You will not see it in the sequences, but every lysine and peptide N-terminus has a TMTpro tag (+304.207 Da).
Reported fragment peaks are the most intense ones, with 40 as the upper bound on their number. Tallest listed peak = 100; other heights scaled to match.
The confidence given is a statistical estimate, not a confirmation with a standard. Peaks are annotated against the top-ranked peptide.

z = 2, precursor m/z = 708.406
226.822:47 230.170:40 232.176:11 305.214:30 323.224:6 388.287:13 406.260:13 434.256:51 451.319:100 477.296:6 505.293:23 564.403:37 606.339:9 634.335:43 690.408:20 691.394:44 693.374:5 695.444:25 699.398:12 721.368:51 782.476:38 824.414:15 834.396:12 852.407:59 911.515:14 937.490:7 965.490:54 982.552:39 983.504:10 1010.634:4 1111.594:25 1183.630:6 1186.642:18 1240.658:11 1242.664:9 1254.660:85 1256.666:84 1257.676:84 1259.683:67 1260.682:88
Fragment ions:
  451.32 y(1) +K
  564.40 y(2) +L
  695.44 y(3) +M
  782.48 y(4) +S
  911.52 y(5) +E
  982.55 y(6) +A
  434.26 b(1) +E
  505.29 b(2) +A
  634.34 b(3) +E
  721.37 b(4) +S
  852.41 b(5) +M
  965.49 b(6) +L
  834.40 b(5)-18
  406.26 a(1)
  477.30 a(2)
  606.34 a(3)
  693.37 a(4)
  824.41 a(5)
  937.49 a(6)
  699.40 precursor-18^2+
  305.21 tag ion
Candidate: EAESMLK
Reliability: near certain
Mods: only the fixed ones
Molecular formula: C49[13C]14H108N10[15N]4O19S
Intensity explained: 49%
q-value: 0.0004
Protein match: Succinate-semialdehyde dehydrogenase (NADP+) (gabD, Q6MLS9)
Measured neutral mass: 1414.797 Da
Order not shown by the fragments: none

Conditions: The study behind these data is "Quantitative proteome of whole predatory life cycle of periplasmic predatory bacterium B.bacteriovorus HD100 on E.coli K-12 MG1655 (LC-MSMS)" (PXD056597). organism=Bdellovibrio bacteriovorus HD100. Sample conditions: strain: HD100 and K-12 MG1655; material: cell pellet; genotype: wild type; medium: Ca/HEPES buffer. Digestion was done with trypsin. Spectra were acquired on Orbitrap Fusion Lumos.